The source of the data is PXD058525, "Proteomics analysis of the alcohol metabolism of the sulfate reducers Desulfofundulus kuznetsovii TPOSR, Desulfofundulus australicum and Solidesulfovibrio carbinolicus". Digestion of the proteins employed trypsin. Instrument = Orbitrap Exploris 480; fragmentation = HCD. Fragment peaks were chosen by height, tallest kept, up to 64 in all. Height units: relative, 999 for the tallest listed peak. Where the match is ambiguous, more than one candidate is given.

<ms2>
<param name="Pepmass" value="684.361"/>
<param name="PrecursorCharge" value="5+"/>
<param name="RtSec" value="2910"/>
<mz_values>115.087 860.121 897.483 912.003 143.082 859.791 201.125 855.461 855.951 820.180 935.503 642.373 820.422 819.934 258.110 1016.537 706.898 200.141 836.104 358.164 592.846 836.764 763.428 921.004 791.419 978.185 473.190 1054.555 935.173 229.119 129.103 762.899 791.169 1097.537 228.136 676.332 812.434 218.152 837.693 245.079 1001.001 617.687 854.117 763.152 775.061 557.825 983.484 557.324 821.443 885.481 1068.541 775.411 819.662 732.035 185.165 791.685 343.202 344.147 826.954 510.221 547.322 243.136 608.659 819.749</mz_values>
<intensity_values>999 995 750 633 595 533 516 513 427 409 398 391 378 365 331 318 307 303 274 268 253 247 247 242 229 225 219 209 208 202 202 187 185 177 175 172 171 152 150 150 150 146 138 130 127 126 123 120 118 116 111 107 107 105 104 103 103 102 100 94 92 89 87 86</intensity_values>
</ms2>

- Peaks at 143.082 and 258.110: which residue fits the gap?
  It works out to 115.028, which fits aspartate (D) (residue mass 115.027).

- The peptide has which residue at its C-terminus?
  K = lysine.

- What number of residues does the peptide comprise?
  33 residues in total.

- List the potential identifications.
  * AADLDELLAALKGHDDEDLEVAGNRLEAALAAK | 0.99

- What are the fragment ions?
  a2	115.09
y25^3 13C	860.12
y26^3	897.48
b2	143.08
y25^3	859.79
y2-NH3	201.13
y27^3 13C	935.50
y13^2	642.37
b3	258.11
y29^3	1016.54
y14^2	706.90
y2-H2O	200.14
y24^3	836.10
internal LDE	358.16
y12^2	592.85
y15^2	763.43
y28^3	978.19
internal DLDE	473.19
y27^3	935.17
internal DL	229.12
y1-H2O	129.10
y21^2	1097.54
internal VAG	228.14
y23^3	812.43
y2	218.15
internal DE	245.08
y11^2 13C	557.83
y11^2	557.32
y17^2	885.48
y21^3	732.04
internal DLD	344.15
internal EL	243.14

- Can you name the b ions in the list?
  b2 and b3.